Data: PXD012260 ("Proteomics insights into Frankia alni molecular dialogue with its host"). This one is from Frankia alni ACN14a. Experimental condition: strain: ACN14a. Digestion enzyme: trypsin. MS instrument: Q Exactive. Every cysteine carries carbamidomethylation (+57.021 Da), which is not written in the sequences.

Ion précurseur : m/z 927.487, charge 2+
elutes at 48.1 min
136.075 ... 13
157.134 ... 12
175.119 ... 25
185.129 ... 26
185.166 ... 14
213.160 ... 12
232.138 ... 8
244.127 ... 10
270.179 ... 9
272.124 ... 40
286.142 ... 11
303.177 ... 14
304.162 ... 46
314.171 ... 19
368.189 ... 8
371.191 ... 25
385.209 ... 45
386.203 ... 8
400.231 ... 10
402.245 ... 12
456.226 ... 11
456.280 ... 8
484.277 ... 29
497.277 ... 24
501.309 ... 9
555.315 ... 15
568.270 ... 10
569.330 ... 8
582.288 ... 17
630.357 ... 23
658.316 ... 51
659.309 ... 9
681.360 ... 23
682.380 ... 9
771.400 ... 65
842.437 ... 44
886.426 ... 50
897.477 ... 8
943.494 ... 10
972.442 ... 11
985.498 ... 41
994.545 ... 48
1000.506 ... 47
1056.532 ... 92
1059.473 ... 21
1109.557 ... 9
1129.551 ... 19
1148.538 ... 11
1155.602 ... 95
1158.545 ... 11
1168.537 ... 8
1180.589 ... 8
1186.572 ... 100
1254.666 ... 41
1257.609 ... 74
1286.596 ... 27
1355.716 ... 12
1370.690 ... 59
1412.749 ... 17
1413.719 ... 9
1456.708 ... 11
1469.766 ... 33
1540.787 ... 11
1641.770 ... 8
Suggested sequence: LAEAGGTVVAVDLPAADER [confident]
Monoisotopic mass: 1852.9531 Da
Intensity explained: 48%
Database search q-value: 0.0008
Protein: AB hydrolase-1 domain-containing protein (FRAAL6818, Q0RAU9)
Organism: Frankia alni
Precursor neutral mass: 1852.959 Da
Peak annotations:
m/z 157.134: a2
m/z 175.119: y1
m/z 185.129: b2
m/z 270.179: int(VVA)
m/z 272.124: int(AEA)
m/z 304.162: y2
m/z 314.171: b3
m/z 385.209: b4
m/z 582.288: b7-H2O
m/z 658.316: y6
m/z 681.360: b8-H2O
m/z 771.400: y7
m/z 886.426: y8
m/z 985.498: y9
m/z 1056.532: y10
m/z 1155.602: y11
m/z 1254.666: y12
m/z 1355.716: y13
m/z 1412.749: y14
m/z 1469.766: y15
m/z 1540.787: y16
Probably mixed in: VEGLGIGAVSGVDDADAGPR (2+, m/z 927.96): b3 286.142, y4 400.231, b6 569.330, y10 972.442, y11 1059.473, y12 1158.545, y14 1286.596, y16 1456.708